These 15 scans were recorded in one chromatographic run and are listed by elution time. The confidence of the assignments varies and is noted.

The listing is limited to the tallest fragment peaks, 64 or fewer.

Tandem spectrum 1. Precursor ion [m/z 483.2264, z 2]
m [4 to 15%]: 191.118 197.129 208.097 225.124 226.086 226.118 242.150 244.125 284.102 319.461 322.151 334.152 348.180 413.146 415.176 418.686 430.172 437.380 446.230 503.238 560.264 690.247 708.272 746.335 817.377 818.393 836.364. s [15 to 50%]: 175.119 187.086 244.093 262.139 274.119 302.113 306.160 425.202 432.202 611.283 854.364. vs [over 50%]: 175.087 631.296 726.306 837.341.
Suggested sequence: FWAQPC[Carbamidomethyl]R via the M+1 peak
Reliability: firm, 99%
Modified residues: carbamidomethylation on C6
Cleavages seen: 5 of 6
Order taken from the database: P5-C6
Peak annotations:
- 175.119: y1 +R
- 432.202: y3 +PC[Carbamidomethyl]
- 560.264: y4 +Q
- 631.296: y5 +A
- 817.377: y6 +W
- 334.152: b2 +FW
- 415.176: y3-NH3
- 306.160: a2

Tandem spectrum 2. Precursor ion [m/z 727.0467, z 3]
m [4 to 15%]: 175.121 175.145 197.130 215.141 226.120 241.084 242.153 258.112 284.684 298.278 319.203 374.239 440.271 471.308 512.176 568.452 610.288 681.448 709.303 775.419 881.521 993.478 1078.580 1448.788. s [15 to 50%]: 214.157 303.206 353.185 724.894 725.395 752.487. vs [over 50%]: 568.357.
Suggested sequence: QLQEETPAGGPSTEALPPARK via the M+2 peak
Reliability: good, 90%
Modified residues: none
Cleavages seen: 8 of 20
Source protein: NADH dehydrogenase [ubiquinone] 1 beta subcomplex subunit 9 (NDUFB9, M3XQE2)
Order taken from the database: Q1-L2, Q3-E5, P7-T13, P18-K21
Peak annotations:
- 471.308: y4
- 568.357: y5 +P
- 284.684: y5 2+
- 681.448: y6 +L
- 752.487: y7 +A
- 881.521: y8 +E
- 1448.788: y15
- 724.894: y15 2+
- 775.419: y16 2+ +T
- 242.153: b2 +QL
- 353.185: b3-NH3
- 610.288: b5-H2O
- 993.478: b10-H2O
- 214.157: a2
- 226.120: internal PAG
- 258.112: internal QE
- 725.395: y15 2+ 13C

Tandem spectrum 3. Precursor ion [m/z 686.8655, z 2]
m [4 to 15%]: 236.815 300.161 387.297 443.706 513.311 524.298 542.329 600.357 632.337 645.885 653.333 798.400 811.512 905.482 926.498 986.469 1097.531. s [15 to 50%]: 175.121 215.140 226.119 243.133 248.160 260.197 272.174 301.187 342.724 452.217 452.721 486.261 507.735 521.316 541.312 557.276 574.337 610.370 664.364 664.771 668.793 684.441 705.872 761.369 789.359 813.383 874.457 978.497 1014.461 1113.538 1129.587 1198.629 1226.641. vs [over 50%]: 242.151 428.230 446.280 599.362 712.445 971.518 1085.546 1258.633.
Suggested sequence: IEGTPLETVQER via the M+1 peak
Reliability: good, 90%
Modified residues: none
Cleavages seen: 8 of 11
Order taken from the database: T8-E11
Peak annotations:
- 175.121: y1 +R
- 632.337: y5
- 761.369: y6 +E
- 874.457: y7 +L
- 971.518: y8 +P
- 486.261: y8 2+
- 1129.587: y10 +GT
- 1258.633: y11 +E
- 243.133: b2 +IE
- 300.161: b3 +G
- 215.140: a2

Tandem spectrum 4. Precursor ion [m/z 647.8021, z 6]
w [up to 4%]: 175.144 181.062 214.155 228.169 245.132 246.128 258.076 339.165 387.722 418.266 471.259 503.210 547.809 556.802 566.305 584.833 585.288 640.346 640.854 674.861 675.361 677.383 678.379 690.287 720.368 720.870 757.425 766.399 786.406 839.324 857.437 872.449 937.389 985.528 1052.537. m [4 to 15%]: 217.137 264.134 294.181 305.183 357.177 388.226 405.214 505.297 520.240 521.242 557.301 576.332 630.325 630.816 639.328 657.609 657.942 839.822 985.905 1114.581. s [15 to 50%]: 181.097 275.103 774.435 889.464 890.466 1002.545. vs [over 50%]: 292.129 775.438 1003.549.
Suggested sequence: VKPGRC[Carbamidomethyl]PVVTGQC[Carbamidomethyl]LMLNPPNHC[Carbamidomethyl]ETDHQC[Carbamidomethyl]VSDFK via the M+1 peak
Reliability: tentative, 55%
Other possibilities: VKPGRC[Carbamidomethyl]PVVTGQC[Carbamidomethyl]LMLN[Deamidated]PPNHC[Carbamidomethyl]ETDHQC[Carbamidomethyl]VSDFK (speculative, 15%)
The extra dalton could be deamidation or an isotope peak.
Peak annotations, taking the likeliest candidate:
- 294.181: y2 +FK
- 937.389: y15 2+
- 985.905: y16 2+ +P
- 657.609: y16 3+
- 228.169: b2 +VK
- 547.809: b10 2+
- 576.332: b11 2+ +G
- 640.346: b12 2+ +Q
- 720.368: b13 2+ +C[Carbamidomethyl]
- 890.466: b16-NH3 2+
- 657.942: y16 3+ 13C
- 720.870: b13 2+ 13C

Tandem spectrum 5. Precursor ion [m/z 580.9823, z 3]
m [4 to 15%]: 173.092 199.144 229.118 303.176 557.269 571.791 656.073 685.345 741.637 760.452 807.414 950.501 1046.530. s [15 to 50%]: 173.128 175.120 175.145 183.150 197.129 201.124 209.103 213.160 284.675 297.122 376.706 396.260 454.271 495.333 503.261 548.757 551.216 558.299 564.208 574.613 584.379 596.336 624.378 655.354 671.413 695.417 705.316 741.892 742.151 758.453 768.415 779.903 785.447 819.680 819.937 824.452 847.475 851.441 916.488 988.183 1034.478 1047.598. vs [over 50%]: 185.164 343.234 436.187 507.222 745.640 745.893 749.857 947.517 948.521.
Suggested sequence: AEKGPIVEMNSIQPVK via the M+1 peak
Reliability: good, 90%
Modified residues: none
Cleavages seen: 7 of 15
Source protein: Solute carrier family 2, facilitated glucose transporter member 3 (SLC2A3, M3YZ73)
Order taken from the database: A1-I6, I12-Q13, P14-K16
Peak annotations:
- 343.234: y3 +PVK
- 584.379: y5 +IQ
- 671.413: y6 +S
- 785.447: y7 +N
- 916.488: y8 +M
- 596.336: b6
- 695.417: b7 +V
- 824.452: b8 +E
- 454.271: y4-NH3
- 768.415: y7-NH3
- 807.414: b8-NH3
- 173.092: a2

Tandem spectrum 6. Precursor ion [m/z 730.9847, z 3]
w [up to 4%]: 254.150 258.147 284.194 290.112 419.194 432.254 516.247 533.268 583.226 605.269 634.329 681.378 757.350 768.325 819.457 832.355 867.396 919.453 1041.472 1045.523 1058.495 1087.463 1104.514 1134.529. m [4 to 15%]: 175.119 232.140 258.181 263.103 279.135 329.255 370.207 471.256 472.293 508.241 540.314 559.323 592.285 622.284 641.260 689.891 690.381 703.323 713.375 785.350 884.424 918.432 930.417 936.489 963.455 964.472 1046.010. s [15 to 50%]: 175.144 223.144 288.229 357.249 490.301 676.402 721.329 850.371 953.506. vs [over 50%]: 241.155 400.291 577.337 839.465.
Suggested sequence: FDYSGVGNSEGNLEEC[Carbamidomethyl]TVGR via the M+1 peak
Reliability: good, 85%
Modified residues: carbamidomethylation on C16
Cleavages seen: 9 of 19
Source protein: Palmitoyl-protein thioesterase ABHD10, mitochondrial (M1EFD7)
Order taken from the database: F1-D2, Y3-E10, G11-N12, T17-V18
Peak annotations:
- 175.119: y1 +R
- 232.140: y2 +G
- 432.254: y4 +TV
- 592.285: y5 +C[Carbamidomethyl]
- 721.329: y6 +E
- 850.371: y7 +E
- 963.455: y8 +L
- 1134.529: y10 +GN
- 263.103: b2 +FD
- 703.323: y6-H2O
- 832.355: y7-H2O

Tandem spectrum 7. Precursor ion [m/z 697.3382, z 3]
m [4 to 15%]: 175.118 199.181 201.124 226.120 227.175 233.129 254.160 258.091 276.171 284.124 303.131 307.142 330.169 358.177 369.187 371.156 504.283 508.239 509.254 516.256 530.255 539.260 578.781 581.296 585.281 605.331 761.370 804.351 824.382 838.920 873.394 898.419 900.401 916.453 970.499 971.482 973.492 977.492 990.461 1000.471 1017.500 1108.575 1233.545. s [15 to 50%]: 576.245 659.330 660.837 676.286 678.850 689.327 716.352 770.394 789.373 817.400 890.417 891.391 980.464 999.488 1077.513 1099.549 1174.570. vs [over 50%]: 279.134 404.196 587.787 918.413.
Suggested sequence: FKPGESPLGGEVSDLGDPC[Carbamidomethyl]K via the M+1 peak
Reliability: firm, 99%
Modified residues: carbamidomethylation on C19
Cleavages seen: 11 of 19
Source protein: A-kinase anchor protein 3 isoform X1 (AKAP3, A0A8U0NL32)
Order taken from the database: P3-L8, G16-D17, C19-K20
Peak annotations:
- 307.142: y2 +C[Carbamidomethyl]K
- 404.196: y3 +P
- 576.245: y5 +GD
- 689.327: y6 +L
- 804.351: y7 +D
- 891.391: y8 +S
- 990.461: y9 +V
- 1233.545: y12 +GGE
- 971.482: y19 2+
- 276.171: b2 +FK
- 970.499: b10
- 1099.549: b11 +E
- 873.394: y8-H2O
- 898.419: y18-H2O 2+

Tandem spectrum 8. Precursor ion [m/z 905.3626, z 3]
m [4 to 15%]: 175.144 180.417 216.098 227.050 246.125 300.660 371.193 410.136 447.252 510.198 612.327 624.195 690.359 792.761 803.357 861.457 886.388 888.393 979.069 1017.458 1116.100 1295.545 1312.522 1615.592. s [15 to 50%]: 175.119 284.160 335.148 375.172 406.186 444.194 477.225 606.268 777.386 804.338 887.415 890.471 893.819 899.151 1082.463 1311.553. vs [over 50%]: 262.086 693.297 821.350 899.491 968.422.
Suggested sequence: TC[Carbamidomethyl]ISFNYGGC[Carbamidomethyl]AGNN[Deamidated]NNFQSEAAC[Carbamidomethyl]R via the M+1 peak
Reliability: tentative, 40%
Other possibilities: TC[Carbamidomethyl]ISFNYGGC[Carbamidomethyl]AGNNN[Deamidated]NFQSEAAC[Carbamidomethyl]R via the M+1 peak (speculative, 25%); TC[Carbamidomethyl]ISFNYGGC[Carbamidomethyl]AGN[Deamidated]NNNFQSEAAC[Carbamidomethyl]R via the M+1 peak (speculative, 15%)
Peak annotations, taking the likeliest candidate:
- 175.119: y1 +R
- 335.148: y2 +C[Carbamidomethyl]
- 406.186: y3 +A
- 477.225: y4 +A
- 606.268: y5 +E
- 693.297: y6 +S
- 821.350: y7 +Q
- 968.422: y8 +F
- 1082.463: y9 +N
- 1311.553: y11 +N[Deamidated]N
- 262.086: b2 +TC[Carbamidomethyl]
- 375.172: b3 +I
- 886.388: b7
- 803.357: y7-H2O
- 804.338: y7-NH3
- 444.194: b4-H2O
- 216.098: internal QS

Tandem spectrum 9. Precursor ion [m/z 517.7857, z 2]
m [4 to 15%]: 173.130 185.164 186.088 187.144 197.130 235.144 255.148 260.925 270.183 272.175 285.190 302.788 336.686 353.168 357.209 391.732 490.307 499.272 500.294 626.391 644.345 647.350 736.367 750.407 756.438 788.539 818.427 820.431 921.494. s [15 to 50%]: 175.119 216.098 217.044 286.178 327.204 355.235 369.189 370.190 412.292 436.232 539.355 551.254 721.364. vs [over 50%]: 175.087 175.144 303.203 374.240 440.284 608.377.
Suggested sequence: LTVGIN[Deamidated]GFGR
Reliability: good, 90%
Modified residues: deamidation on N6
Cleavages seen: 5 of 9
Source protein: Glyceraldehyde-3-phosphate dehydrogenase, testis-specific (GAPDHS, M3Y5V4)
Order taken from the database: L1-T2, G4-I5, G7-G9
Peak annotations:
- 175.119: y1 +R
- 436.232: y4 +GFG
- 551.254: y5 +N[Deamidated]
- 721.364: y7 +GI
- 820.431: y8 +V
- 197.130: b2-H2O
- 187.144: a2

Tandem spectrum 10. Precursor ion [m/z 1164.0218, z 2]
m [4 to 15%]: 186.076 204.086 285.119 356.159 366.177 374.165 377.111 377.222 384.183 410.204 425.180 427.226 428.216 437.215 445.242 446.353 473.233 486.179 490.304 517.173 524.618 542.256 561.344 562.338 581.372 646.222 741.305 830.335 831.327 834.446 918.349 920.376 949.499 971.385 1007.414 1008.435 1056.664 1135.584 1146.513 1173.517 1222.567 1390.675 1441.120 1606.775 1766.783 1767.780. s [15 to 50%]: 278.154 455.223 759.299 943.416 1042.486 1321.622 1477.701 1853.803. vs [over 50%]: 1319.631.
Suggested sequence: ASGGTVSC[Carbamidomethyl]ESAPSGEDC[Carbamidomethyl]IALVMK via the M+1 peak
Reliability: firm, 99%
Modified residues: carbamidomethylation on C8 and carbamidomethylation on C17
Cleavages seen: 14 of 22
Source protein: Lactotransferrin (LTF, M3YUR9)
Order taken from the database: A1-T5, S13-E15, C17-I18, M22-K23
Peak annotations:
- 278.154: y2 +MK
- 377.222: y3 +V
- 490.304: y4 +L
- 561.344: y5 +A
- 834.446: y7 +C[Carbamidomethyl]I
- 949.499: y8 +D
- 1222.567: y11 +SGE
- 1319.631: y12 +P
- 1390.675: y13 +A
- 1477.701: y14 +S
- 1606.775: y15 +E
- 1766.783: y16 +C[Carbamidomethyl]
- 1853.803: y17 +S
- 374.165: b5
- 473.233: b6 +V
- 1007.414: b11
- 356.159: b5-H2O
- 455.223: b6-H2O
- 542.256: b7-H2O
- 831.327: b9-H2O
- 918.349: b10-H2O
- 445.242: a6
- 377.111: internal SC[Carbamidomethyl]E
- 486.179: internal PSGED
- 1767.780: y16 13C

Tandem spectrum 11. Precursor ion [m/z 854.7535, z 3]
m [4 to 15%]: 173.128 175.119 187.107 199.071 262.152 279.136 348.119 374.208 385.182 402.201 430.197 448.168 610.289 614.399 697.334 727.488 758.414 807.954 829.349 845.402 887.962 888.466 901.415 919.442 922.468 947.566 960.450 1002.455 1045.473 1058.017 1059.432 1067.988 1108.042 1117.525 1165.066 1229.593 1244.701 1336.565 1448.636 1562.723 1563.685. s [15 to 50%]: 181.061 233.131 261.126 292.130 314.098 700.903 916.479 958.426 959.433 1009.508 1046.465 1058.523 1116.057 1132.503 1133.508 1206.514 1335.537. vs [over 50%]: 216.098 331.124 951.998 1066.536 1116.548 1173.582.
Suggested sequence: SQDVNDAGC[Carbamidomethyl]VDRPAEGYLAVAVVR via the M+1 peak
Reliability: firm, 99%
Modified residues: carbamidomethylation on C9
Cleavages seen: 15 of 23
Source protein: Lactotransferrin (LTF, M3YUR9)
Order taken from the database: S1-Q2, P13-E15, G16-Y17, A19-V23
Peak annotations:
- 175.119: y1 +R
- 614.399: y6
- 727.488: y7 +L
- 947.566: y9 +GY
- 1244.701: y12 +PAE
- 700.903: y13 2+ +R
- 758.414: y14 2+ +D
- 807.954: y15 2+ +V
- 887.962: y16 2+ +C[Carbamidomethyl]
- 916.479: y17 2+ +G
- 951.998: y18 2+ +A
- 1009.508: y19 2+ +D
- 1066.536: y20 2+ +N
- 1116.057: y21 2+ +V
- 1173.582: y22 2+ +D
- 216.098: b2 +SQ
- 331.124: b3 +D
- 430.197: b4 +V
- 1058.017: y20-NH3 2+
- 1165.066: y22-NH3 2+
- 199.071: b2-NH3
- 314.098: b3-NH3
- 402.201: a4
- 888.466: y16 2+ 13C
- 1058.523: y20-NH3 2+ 13C

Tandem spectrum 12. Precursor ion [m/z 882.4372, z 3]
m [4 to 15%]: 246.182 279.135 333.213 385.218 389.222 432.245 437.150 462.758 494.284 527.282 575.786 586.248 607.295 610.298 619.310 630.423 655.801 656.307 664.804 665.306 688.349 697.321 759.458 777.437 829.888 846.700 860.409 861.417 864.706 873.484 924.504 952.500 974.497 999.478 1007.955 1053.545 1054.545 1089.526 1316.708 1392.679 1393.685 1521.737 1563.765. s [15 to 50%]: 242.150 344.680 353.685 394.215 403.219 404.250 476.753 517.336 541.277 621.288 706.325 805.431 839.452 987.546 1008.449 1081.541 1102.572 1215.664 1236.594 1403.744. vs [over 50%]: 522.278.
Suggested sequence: REVHPSVFEC[Carbamidomethyl]STLDNNEIIASVK via the M+1 peak
Reliability: firm, 99%
Modified residues: carbamidomethylation on C10
Cleavages seen: 17 of 22
Source protein: Sperm acrosome membrane-associated protein 1 (SPACA1, A0A8U0N595)
Order taken from the database: R1-V3, P5-S6, V22-K23
Peak annotations:
- 246.182: y2 +VK
- 333.213: y3 +S
- 404.250: y4 +A
- 517.336: y5 +I
- 630.423: y6 +I
- 759.458: y7 +E
- 987.546: y9 +NN
- 494.284: y9 2+
- 1102.572: y10 +D
- 1215.664: y11 +L
- 1316.708: y12 +T
- 1403.744: y13 +S
- 1563.765: y14 +C[Carbamidomethyl]
- 385.218: b3 +REV
- 522.278: b4 +H
- 353.685: b6 2+ +PS
- 805.431: b7 +V
- 403.219: b7 2+
- 952.500: b8 +F
- 476.753: b8 2+
- 1081.541: b9 +E
- 541.277: b9 2+
- 621.288: b10 2+ +C[Carbamidomethyl]
- 664.804: b11 2+ +S
- 1007.955: b17 2+
- 688.349: b6-H2O
- 344.680: b6-H2O 2+
- 394.215: b7-H2O 2+
- 655.801: b11-H2O 2+
- 706.325: b12-H2O 2+
- 777.437: a7
- 924.504: a8
- 1053.545: a9
- 437.150: internal FEC[Carbamidomethyl]
- 656.307: b11-H2O 2+ 13C
- 665.306: b11 2+ 13C
- 1008.449: b17 2+ 13C
- 1054.545: a9 13C

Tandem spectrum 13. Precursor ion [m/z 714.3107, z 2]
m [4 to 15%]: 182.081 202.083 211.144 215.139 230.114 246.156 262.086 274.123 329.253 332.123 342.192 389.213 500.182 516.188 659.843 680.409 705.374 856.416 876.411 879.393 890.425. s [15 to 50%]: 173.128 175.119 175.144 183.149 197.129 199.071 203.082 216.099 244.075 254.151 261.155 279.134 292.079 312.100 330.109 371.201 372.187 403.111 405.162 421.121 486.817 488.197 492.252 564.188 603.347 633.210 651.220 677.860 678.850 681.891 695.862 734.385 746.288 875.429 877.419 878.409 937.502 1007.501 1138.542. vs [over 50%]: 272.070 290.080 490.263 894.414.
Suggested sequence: EC[Carbamidomethyl]MLC[Carbamidomethyl]MLTQNK
Reliability: firm, 99%
Modified residues: carbamidomethylation on C2 and carbamidomethylation on C5
Cleavages seen: 8 of 10
Order taken from the database: E1-C2, N10-K11
Peak annotations:
- 261.155: y2 +NK
- 389.213: y3 +Q
- 490.263: y4 +T
- 603.347: y5 +L
- 734.385: y6 +M
- 894.414: y7 +C[Carbamidomethyl]
- 1007.501: y8 +L
- 1138.542: y9 +M
- 290.080: b2 +EC[Carbamidomethyl]
- 421.121: b3 +M
- 371.201: y3-H2O
- 372.187: y3-NH3
- 876.411: y7-H2O
- 272.070: b2-H2O
- 403.111: b3-H2O
- 516.188: b4-H2O
- 262.086: a2
- 197.129: internal LT-H2O
- 215.139: internal LT
- 230.114: internal TQ
- 274.123: internal LC[Carbamidomethyl]
- 292.079: internal C[Carbamidomethyl]M
- 405.162: internal C[Carbamidomethyl]ML

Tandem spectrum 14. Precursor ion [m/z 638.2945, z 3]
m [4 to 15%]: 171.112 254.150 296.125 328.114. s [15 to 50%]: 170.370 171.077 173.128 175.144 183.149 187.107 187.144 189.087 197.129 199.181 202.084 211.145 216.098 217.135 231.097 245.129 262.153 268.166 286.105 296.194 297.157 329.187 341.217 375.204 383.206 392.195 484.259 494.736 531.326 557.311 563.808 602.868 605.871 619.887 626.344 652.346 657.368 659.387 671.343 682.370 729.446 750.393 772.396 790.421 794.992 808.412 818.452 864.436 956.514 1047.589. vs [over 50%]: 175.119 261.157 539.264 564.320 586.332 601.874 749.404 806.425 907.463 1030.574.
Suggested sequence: STDTEEDNITGPLFMNK via the M+1 peak
Reliability: firm, 98%
Modified residues: none
Cleavages seen: 8 of 16
Order taken from the database: S1-T2, D3-I9, N16-K17
Peak annotations:
- 261.157: y2 +NK
- 392.195: y3 +M
- 539.264: y4 +F
- 652.346: y5 +L
- 749.404: y6 +P
- 375.204: y6 2+
- 806.425: y7 +G
- 907.463: y8 +T
- 189.087: b2 +ST
- 171.077: b2-H2O
- 286.105: b3-H2O
- 268.166: internal GPL

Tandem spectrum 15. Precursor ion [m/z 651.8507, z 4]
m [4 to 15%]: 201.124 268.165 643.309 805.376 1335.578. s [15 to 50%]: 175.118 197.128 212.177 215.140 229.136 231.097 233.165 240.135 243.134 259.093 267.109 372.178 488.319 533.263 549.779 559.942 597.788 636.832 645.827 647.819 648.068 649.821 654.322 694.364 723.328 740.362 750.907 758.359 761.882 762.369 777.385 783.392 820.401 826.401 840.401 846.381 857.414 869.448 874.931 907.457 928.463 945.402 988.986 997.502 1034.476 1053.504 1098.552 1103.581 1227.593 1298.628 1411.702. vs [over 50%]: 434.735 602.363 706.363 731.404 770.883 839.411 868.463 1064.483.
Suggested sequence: none found

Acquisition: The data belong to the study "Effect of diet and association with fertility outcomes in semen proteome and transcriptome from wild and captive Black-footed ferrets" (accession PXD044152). In terms of species, the sample is from Mustela nigripes. Semen from wild and captive black-footed ferrets kept on different diets (wild prairie dog diet, control horsemeat diet, vitamin E supplemented diet, carcass diet) was profiled by proteomics and transcriptomics to explore links between diet, captivity and fertility. For proteomics, semen from animals of the same diet group was pooled because protein amounts were small. Sample conditions: material: semen (pooled by diet group); method: C18 nanoLC 60 min, Orbitrap Exploris 480, data-dependent acquisition. Digestion was done with trypsin.